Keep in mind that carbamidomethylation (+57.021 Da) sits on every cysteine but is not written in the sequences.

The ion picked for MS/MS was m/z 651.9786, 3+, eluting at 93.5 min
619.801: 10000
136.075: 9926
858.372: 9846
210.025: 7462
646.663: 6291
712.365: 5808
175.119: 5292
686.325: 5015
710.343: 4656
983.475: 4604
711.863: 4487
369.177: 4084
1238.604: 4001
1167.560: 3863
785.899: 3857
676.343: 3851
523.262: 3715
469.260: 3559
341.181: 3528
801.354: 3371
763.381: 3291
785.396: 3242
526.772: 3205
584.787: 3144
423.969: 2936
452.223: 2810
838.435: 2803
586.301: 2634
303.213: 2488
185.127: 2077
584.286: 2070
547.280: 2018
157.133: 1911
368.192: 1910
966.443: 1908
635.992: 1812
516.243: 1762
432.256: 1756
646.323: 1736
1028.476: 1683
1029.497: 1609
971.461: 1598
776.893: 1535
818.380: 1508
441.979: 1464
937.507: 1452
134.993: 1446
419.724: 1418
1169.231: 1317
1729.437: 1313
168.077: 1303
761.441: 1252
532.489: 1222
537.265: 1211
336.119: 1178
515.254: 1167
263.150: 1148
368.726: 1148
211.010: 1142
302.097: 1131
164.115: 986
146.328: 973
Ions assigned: [(175.119, "y1 +R"), (452.223, "y3 +YN"), (523.262, "y4 +A"), (686.325, "y5 +Y"), (801.354, "y6 +D"), (858.372, "y7 +G"), (971.461, "y8 +I"), (1028.476, "y9 +G"), (763.381, "b7"), (983.475, "b9 +YG"), (966.443, "b9-NH3"), (336.119, "int. GDY"), (136.075, "Y immonium")]
Best hit: NVNHALNYGIGDYAYNR, 0.50; else NVNHAINYGIGDYAYNR, 0.50
Measured neutral mass: 1952.914 Da

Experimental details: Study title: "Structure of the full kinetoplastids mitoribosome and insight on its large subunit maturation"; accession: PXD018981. Species in the dataset: Leishmania tarentolae and Trypanosoma cruzi cruzi. The protease here was trypsin. The instrument in this experiment was Q Exactive.